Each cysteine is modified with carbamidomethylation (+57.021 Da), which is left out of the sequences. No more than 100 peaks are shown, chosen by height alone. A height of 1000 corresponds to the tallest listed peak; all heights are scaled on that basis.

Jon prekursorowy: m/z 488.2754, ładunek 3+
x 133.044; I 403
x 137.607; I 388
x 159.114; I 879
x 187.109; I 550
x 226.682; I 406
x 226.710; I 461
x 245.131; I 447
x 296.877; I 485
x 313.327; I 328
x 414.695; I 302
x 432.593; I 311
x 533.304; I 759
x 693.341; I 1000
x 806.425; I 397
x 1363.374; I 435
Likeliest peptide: SVLMLIICSSAVR(me) (outside chance)
Measured neutral mass: 1461.804 Da
Marked peaks: y6 at 693.341 | a2 at 159.114 | y5 at 533.304 | b2 at 187.109 | internal LM at 245.131 | immonium C(cam) at 133.044 | y7 at 806.425

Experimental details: The biological source of the sample is Homo sapiens. Sample conditions: strain: HEK293T; material: nuclear extract; extract: pull-down with biotinylated G4-containing core promoter DNA; treatment: vehicle (DMSO). The digestion used trypsin. The instrument was Orbitrap Exploris 480, and the fragmentation method was HCD.